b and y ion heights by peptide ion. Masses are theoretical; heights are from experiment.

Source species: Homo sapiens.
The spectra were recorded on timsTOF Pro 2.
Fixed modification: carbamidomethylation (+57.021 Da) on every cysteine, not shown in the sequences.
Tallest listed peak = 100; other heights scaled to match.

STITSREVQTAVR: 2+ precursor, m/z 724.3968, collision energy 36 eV
m/z 403.219; int 72; label b4
m/z 446.272; int 100; label y4
m/z 646.352; int 54; label b6
m/z 673.399; int 51; label y6
m/z 775.394; int 52; label b7
m/z 802.442; int 35; label y7
m/z 1103.569; int 43; label b10
m/z 1273.675; int 26; label b12

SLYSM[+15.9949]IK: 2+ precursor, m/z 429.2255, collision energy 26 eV
m/z 260.197; int 45; label y2
m/z 364.187; int 13; label b3
m/z 407.232; int 10; label y3
m/z 494.264; int 22; label y4
m/z 657.328; int 100; label y5
m/z 770.412; int 8; label y6

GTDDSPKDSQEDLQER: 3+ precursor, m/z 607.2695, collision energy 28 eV
m/z 389.130; int 55; label b4
m/z 432.220; int 53; label y3
m/z 476.162; int 57; label b5
m/z 545.304; int 88; label y4
m/z 573.215; int 65; label b6
m/z 580.739; int 86; label b11++
m/z 638.252; int 86; label b12++
m/z 660.331; int 72; label y5
m/z 672.823; int 88; label y11++
m/z 701.310; int 22; label b7
m/z 716.339; int 63; label y12++
m/z 773.853; int 46; label y13++
m/z 789.374; int 100; label y6
m/z 816.337; int 24; label b8
m/z 823.345; int 40; label b15++
m/z 831.366; int 85; label y14++
m/z 1031.428; int 29; label b10
m/z 1119.491; int 55; label y9
m/z 1275.497; int 61; label b12

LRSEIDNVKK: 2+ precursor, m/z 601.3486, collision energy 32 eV
m/z 270.192; int 51; label b2
m/z 275.208; int 21; label y2
m/z 374.276; int 72; label y3
m/z 486.267; int 16; label b4
m/z 488.319; int 65; label y4
m/z 599.351; int 13; label b5
m/z 714.378; int 100; label b6
m/z 716.430; int 28; label y6
m/z 828.421; int 84; label b7
m/z 927.489; int 64; label b8
m/z 932.505; int 26; label y8
m/z 1055.584; int 33; label b9

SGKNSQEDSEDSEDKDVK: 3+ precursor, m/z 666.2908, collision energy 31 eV
m/z 246.181; int 59; label y2
m/z 387.199; int 100; label b4
m/z 467.199; int 79; label b9++
m/z 589.234; int 56; label b11++
m/z 731.332; int 51; label b7
m/z 846.359; int 31; label b8
m/z 862.858; int 52; label y15++
m/z 876.346; int 39; label b16++
m/z 925.880; int 73; label b17++
m/z 933.391; int 32; label b9
m/z 935.432; int 38; label y8
m/z 1064.474; int 17; label y9
m/z 1151.506; int 18; label y10

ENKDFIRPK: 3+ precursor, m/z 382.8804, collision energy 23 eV
m/z 244.166; int 34; label y2
m/z 330.713; int 29; label y5++
m/z 388.227; int 26; label y6++
m/z 400.267; int 40; label y3
m/z 452.274; int 48; label y7++
m/z 487.215; int 20; label b4
m/z 500.764; int 98; label b8++
m/z 509.296; int 32; label y8++
m/z 513.351; int 100; label y4
m/z 660.419; int 76; label y5
m/z 775.446; int 48; label y6
m/z 903.541; int 15; label y7

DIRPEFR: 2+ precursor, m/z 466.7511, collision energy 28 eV
m/z 229.118; int 31; label b2
m/z 322.187; int 38; label y2
m/z 385.219; int 49; label b3
m/z 482.272; int 15; label b4
m/z 548.283; int 100; label y4
m/z 611.315; int 65; label b5
m/z 704.384; int 26; label y5
m/z 758.383; int 23; label b6
m/z 817.468; int 14; label y6

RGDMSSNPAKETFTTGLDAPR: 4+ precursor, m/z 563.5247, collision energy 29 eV
m/z 329.157; int 46; label b3
m/z 343.209; int 50; label y3
m/z 365.198; int 62; label y7++
m/z 415.722; int 61; label y8++
m/z 423.182; int 40; label b8++
m/z 458.236; int 100; label y4
m/z 460.197; int 20; label b4
m/z 547.229; int 18; label b5
m/z 571.320; int 48; label y5
m/z 587.269; int 51; label b11++
m/z 628.341; int 52; label y6
m/z 634.261; int 25; label b6
m/z 637.793; int 36; label b12++
m/z 711.328; int 47; label b13++
m/z 729.389; int 94; label y7
m/z 748.304; int 25; label b7
m/z 752.394; int 33; label y14++
m/z 761.851; int 30; label b14++
m/z 812.375; int 25; label b15++
m/z 830.437; int 28; label y8
m/z 840.886; int 50; label b16++
m/z 845.357; int 17; label b8
m/z 896.447; int 48; label y17++
m/z 916.394; int 49; label b9
m/z 1044.489; int 20; label b10
m/z 1207.595; int 20; label y11
m/z 1335.690; int 17; label y12